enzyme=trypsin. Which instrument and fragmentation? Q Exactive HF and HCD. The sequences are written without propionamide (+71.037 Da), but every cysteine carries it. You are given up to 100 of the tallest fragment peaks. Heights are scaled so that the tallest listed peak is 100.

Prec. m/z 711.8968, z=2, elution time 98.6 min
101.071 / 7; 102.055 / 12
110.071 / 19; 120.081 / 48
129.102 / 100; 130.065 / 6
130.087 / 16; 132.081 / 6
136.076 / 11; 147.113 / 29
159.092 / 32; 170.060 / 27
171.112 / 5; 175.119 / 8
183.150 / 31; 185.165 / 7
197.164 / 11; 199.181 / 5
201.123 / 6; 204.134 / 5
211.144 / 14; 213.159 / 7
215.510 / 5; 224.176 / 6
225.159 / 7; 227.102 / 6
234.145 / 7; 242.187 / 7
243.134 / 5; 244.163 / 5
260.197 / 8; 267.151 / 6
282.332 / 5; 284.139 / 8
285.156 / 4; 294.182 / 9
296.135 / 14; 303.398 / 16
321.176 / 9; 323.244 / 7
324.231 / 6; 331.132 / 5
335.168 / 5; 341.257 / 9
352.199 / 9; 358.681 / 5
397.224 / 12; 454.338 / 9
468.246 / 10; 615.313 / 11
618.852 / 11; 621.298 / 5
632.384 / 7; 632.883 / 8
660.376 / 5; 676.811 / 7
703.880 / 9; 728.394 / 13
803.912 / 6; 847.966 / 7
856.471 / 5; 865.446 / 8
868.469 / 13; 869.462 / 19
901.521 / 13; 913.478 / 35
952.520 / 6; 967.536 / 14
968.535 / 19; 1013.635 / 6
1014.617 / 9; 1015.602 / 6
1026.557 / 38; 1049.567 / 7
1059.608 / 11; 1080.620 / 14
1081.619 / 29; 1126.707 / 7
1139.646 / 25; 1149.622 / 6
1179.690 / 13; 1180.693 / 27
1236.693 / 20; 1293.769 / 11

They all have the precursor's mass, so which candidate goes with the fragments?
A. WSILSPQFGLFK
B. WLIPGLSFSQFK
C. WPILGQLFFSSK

Final answer: C, WPILGQLFFSSK. For the b and y ions, the match counts are 4 for A, 6 for B and 13 for C.

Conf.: 99%
What each peak is: Imm-Q 101.07, Imm-F 120.08, y1-H2O 129.10, y1-NH3 130.09, y1 147.11, Imm-W 159.09, y2 234.15, b2 284.14, y3 321.18, PIL internal 324.23, b3 397.22, y4 468.25, y5 615.31, y11^2 618.85, y6 728.39, y8 913.48, y9 1026.56, y10 1139.65, y11 1236.69